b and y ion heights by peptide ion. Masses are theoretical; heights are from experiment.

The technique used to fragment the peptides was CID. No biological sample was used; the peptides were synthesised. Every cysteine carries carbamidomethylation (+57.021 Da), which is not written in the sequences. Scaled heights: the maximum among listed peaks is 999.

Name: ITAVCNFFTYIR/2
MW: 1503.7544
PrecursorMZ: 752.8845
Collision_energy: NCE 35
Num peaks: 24
215.139 8 b2
286.176 36 b3
288.203 81 y2
385.245 92 b4
451.266 216 y3
545.275 43 b5
552.314 379 y4
560.766 173 y8(2+)
610.300 115 y9(2+)
645.819 272 y10(2+)
659.318 36 b6
696.342 185 y11(2+)
699.382 453 y5
806.387 61 b7
846.451 214 y6
953.455 66 b8
960.494 388 y7
1054.503 34 b9
1120.524 999 y8
1217.566 49 b10
1219.593 239 y9
1290.630 213 y10
1330.650 64 b11
1391.678 13 y11

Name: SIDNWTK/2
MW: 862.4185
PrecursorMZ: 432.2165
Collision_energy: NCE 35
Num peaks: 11
147.113 18 y1
201.123 216 b2
248.160 21 y2
316.150 52 b3
332.158 1 y5(2+)
388.701 14 y6(2+)
548.283 99 y4
616.273 13 b5
663.310 999 y5
717.320 20 b6
776.394 3 y6

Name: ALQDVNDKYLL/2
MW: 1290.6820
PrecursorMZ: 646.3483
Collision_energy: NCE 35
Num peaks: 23
185.128 2 b2
245.186 86 y2
313.187 18 b3
326.189 1 y5(2+)
408.249 11 y3
428.214 13 b4
432.745 3 y7(2+)
442.727 4 b8(2+)
490.258 5 y8(2+)
524.259 332 b9(2+)
527.282 82 b5
536.344 30 y4
554.288 103 y9(2+)
580.801 999 b10(2+)
651.371 3 y5
756.352 23 b7
765.414 65 y6
864.483 14 y7
884.447 66 b8
979.509 46 y8
1047.510 563 b9
1107.568 9 y9
1160.595 176 b10

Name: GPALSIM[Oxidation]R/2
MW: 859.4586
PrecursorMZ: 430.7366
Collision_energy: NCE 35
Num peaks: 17
155.081 131 b2
175.119 42 y1
226.119 247 b3
261.639 2 y4(2+)
318.181 9 y5(2+)
322.154 88 y2
339.203 290 b4
353.699 29 y6(2+)
402.226 68 y7(2+)
426.235 1 b5
435.238 75 y3
522.270 999 y4
539.319 24 b6
635.354 381 y5
686.354 26 b7
706.392 246 y6
803.444 1 y7

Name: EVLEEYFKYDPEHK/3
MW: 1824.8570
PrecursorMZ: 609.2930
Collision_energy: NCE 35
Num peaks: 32
207.111 12 y3(2+)
229.118 34 b2
255.637 96 y4(2+)
284.172 45 y2
313.151 38 y5(2+)
342.202 19 b3
394.682 61 y6(2+)
413.214 24 y3
458.730 132 y7(2+)
471.245 29 b4
510.267 250 y4
519.761 145 b8(2+)
532.264 142 y8(2+)
600.288 999 b5
601.292 318 b9(2+)
613.796 141 y9(2+)
625.294 63 y5
658.806 34 b10(2+)
678.317 655 y10(2+)
707.332 31 b11(2+)
742.838 662 y11(2+)
763.351 50 b6
771.854 35 b12(2+)
788.357 107 y6
799.380 535 y12(2+)
840.383 57 b13(2+)
910.419 6 b7
916.452 9 y7
1038.514 4 b8
1063.521 12 y8
1201.578 4 b9
1316.604 1 b10

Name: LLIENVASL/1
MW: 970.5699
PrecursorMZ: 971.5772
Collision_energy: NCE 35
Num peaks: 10
340.259 37 b3
469.302 27 b4
503.282 89 y5
583.345 134 b5
632.325 41 y6
682.413 637 b6
745.409 92 y7
753.451 641 b7
840.483 999 b8
858.493 575 y8

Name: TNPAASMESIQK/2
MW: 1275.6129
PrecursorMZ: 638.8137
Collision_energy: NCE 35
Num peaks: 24
216.098 62 b2
275.171 24 y2
313.151 7 b3
368.189 4 y6(2+)
384.188 25 b4
388.255 20 y3
447.223 10 y8(2+)
455.225 69 b5
475.287 65 y4
531.268 999 y10(2+)
542.257 63 b6
588.290 29 y11(2+)
604.330 129 y5
673.297 22 b7
735.371 56 y6
802.340 42 b8
822.403 284 y7
889.372 18 b9
893.440 66 y8
964.477 15 y9
1002.456 38 b10
1061.530 281 y10
1130.515 55 b11
1175.573 1 y11

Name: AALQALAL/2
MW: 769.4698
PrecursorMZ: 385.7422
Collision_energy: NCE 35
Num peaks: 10
132.102 189 y1
143.081 17 b2
203.139 650 y2
256.166 284 b3
316.223 66 y3
455.261 66 b5
515.319 31 y5
568.345 999 b6
628.403 8 y6
639.382 431 b7

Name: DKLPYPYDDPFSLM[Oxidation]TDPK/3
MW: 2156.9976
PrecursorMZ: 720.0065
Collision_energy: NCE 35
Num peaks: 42
244.129 239 b2
244.166 239 y2
357.213 85 b3
359.193 28 y3
360.683 12 y6(2+)
404.199 23 y7(2+)
439.226 20 b7(2+)
454.266 20 b4
460.240 60 y4
496.740 16 b8(2+)
526.260 397 y9(2+)
554.253 50 b9(2+)
583.774 125 y10(2+)
602.780 31 b10(2+)
607.276 116 y5
617.329 513 b5
641.287 47 y11(2+)
676.314 122 b11(2+)
714.382 1 b6
771.345 937 y13(2+)
776.372 66 b13(2+)
807.392 226 y7
849.890 107 b14(2+)
852.877 58 y14(2+)
877.445 52 b7
900.413 90 b15(2+)
901.403 331 y15(2+)
954.460 64 y8
957.927 999 b16(2+)
957.945 999 y16(2+)
992.472 78 b8
1006.453 17 b17(2+)
1051.513 126 y9
1107.499 235 b9
1166.540 30 y10
1204.552 1 b10
1281.567 34 y11
1351.620 36 b11
1438.652 6 b12
1444.630 6 y12
1541.683 3 y13
1551.737 5 b13

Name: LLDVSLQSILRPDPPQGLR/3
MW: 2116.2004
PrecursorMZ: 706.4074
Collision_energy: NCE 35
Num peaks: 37
227.175 44 b2
285.672 2 y5(2+)
288.203 1 y2
334.198 9 y6(2+)
342.202 94 b3
345.224 1 y3
440.238 21 y8(2+)
441.271 52 b4
473.283 2 y4
518.288 251 y9(2+)
528.303 32 b5
570.336 39 y5
574.830 111 y10(2+)
619.877 374 b11(2+)
631.372 54 y11(2+)
641.387 45 b6
667.389 336 y6
668.403 119 b12(2+)
674.888 144 y12(2+)
738.918 187 y13(2+)
769.445 34 b7
774.443 3 b14(2+)
782.416 6 y7
795.460 156 y14(2+)
838.976 524 y15(2+)
856.477 17 b8
879.468 293 y8
886.999 3 b16(2+)
888.510 165 y16(2+)
915.510 2 b17(2+)
946.023 999 y17(2+)
969.562 28 b9
972.052 8 b18(2+)
1002.565 45 y18(2+)
1082.646 53 b10
1238.747 12 b11
1450.826 2 b13

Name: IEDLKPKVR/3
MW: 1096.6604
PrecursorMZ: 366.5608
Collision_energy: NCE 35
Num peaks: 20
175.119 4 y1
201.645 1 y3(2+)
243.134 121 b2
250.171 27 y4(2+)
274.187 3 y2
300.174 4 b5(2+)
314.219 33 y5(2+)
358.161 41 b3
370.761 57 y6(2+)
402.282 5 y3
412.747 2 b7(2+)
428.274 999 y7(2+)
462.282 2 b8(2+)
471.245 5 b4
492.795 841 y8(2+)
499.335 107 y4
599.340 1 b5
627.430 6 y5
696.393 1 b6
740.514 1 y6

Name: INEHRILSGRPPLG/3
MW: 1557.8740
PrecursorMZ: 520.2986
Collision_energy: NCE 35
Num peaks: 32
189.123 5 y2
228.134 63 b2
270.169 10 y5(2+)
286.176 5 y3
325.672 73 b5(2+)
342.195 9 y7(2+)
357.177 49 b3
382.214 233 b6(2+)
383.229 40 y4
438.756 289 b7(2+)
455.279 35 y9(2+)
482.272 143 b8(2+)
494.236 53 b4
510.783 325 b9(2+)
533.330 150 y10(2+)
539.330 18 y5
588.833 47 b10(2+)
596.352 84 y6
601.859 412 y11(2+)
637.360 24 b11(2+)
650.337 58 b5
666.381 999 y12(2+)
683.383 360 y7
723.402 838 y13(2+)
742.428 43 b13(2+)
763.421 46 b6
796.468 138 y8
876.505 4 b7
909.552 23 y9
963.537 2 b8
1020.559 1 b9
1065.653 1 y10

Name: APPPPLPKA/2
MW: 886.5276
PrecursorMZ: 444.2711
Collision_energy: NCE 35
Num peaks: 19
169.097 242 b2
218.150 16 y2
263.173 7 y5(2+)
266.150 48 b3
311.700 23 y6(2+)
315.203 43 y3
360.226 972 y7(2+)
363.203 11 b4
399.747 128 b8(2+)
408.753 429 y8(2+)
428.287 12 y4
460.255 4 b5
525.340 20 y5
573.340 35 b6
622.392 105 y6
670.392 24 b7
719.445 999 y7
798.487 19 b8
816.498 5 y8